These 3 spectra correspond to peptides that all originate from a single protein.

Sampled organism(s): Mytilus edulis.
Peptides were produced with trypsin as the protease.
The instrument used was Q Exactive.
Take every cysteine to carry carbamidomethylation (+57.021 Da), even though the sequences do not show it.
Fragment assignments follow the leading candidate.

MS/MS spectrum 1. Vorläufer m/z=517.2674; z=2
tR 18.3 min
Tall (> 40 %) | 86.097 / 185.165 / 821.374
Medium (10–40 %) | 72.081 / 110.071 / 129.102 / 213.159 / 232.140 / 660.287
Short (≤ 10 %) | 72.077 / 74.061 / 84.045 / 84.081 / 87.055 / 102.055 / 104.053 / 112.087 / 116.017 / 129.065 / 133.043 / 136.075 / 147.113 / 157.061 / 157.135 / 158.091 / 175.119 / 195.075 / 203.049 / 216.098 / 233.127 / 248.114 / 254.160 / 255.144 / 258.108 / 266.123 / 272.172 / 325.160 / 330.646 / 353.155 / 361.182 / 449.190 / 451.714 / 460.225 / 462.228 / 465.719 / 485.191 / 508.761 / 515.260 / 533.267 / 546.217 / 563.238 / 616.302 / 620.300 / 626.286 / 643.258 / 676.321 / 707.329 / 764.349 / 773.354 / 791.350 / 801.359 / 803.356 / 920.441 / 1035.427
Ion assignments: {"y1": 175.12, "y2": 232.14, "y3": 361.18, "y4": 462.23, "y5": 533.27, "y6": 620.30, "y7": 707.33, "y8": 764.35, "y9": 821.37, "y10": 920.44, "b2": 213.16, "y1-NH3": 158.09, "y5-H2O": 515.26, "y9-H2O": 803.36, "a2": 185.17, "imm. V": 72.08, "imm. T": 74.06, "imm. E-H2O": 84.05, "imm. L/I": 86.10, "imm. E": 102.06, "imm. R-NH3": 112.09}
Possible identities:
1. LVGGSSATEGR	near certain

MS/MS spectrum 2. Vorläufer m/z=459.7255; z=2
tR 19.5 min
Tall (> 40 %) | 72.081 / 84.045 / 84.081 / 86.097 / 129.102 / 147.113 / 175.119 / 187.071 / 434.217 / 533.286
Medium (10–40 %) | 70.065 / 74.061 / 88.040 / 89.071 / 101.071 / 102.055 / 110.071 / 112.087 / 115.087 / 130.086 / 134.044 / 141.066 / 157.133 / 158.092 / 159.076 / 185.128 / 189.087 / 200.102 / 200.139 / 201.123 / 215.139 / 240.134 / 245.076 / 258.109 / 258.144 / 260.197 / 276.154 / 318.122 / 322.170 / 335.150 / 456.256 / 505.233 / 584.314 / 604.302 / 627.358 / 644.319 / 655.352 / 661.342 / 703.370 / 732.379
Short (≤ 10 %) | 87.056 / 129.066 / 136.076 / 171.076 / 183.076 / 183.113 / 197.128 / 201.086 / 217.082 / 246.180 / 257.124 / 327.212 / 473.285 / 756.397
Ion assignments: {"y1": 175.12, "y2": 335.15, "y3": 434.22, "y4": 533.29, "y5": 661.34, "y6": 732.38, "b2": 187.07, "b3": 258.11, "y1-NH3": 158.09, "y2-NH3": 318.12, "y5-NH3": 644.32, "a2": 159.08, "imm. V": 72.08, "imm. Q-NH3": 84.05, "imm. D": 88.04, "imm. Q": 101.07, "imm. R-NH3": 112.09}
Possible identities:
1. ADAQVVCR	near certain

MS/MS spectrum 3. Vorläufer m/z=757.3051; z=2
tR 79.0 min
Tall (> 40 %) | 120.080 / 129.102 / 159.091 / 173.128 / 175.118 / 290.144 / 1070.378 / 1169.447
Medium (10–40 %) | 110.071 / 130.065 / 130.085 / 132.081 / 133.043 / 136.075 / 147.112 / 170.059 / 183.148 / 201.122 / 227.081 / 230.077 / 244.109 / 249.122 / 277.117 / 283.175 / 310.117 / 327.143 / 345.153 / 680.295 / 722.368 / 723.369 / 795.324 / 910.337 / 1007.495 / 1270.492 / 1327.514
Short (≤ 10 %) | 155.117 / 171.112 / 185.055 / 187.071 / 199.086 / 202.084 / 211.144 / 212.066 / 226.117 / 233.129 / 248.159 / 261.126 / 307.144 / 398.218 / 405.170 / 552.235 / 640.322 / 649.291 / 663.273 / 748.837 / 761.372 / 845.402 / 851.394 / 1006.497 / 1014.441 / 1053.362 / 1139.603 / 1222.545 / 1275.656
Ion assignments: {"y1": 175.12, "y2": 290.14, "y3": 405.17, "y4": 552.24, "y5": 680.30, "y6": 795.32, "y8": 1070.38, "y9": 1169.45, "y10": 1270.49, "y11": 1327.51, "b2": 244.11, "b3": 345.15, "y5-NH3": 663.27, "b3-H2O": 327.14, "int(TV-CO)": 173.13, "int(TV)": 201.12, "imm. F": 120.08, "imm. C(cam)": 133.04, "imm. W": 159.09}
Possible identities:
1. WGTVCDDQFDDR	near certain

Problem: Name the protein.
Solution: DMBT1 (MEDL_47345, A0A8S3TWH2).

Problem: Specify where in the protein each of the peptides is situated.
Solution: ADAQVVCR (38-45), LVGGSSATEGR (344-354), WGTVCDDQFDDR (363-374).

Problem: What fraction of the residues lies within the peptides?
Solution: Of 802 residues, they cover 31 (4%).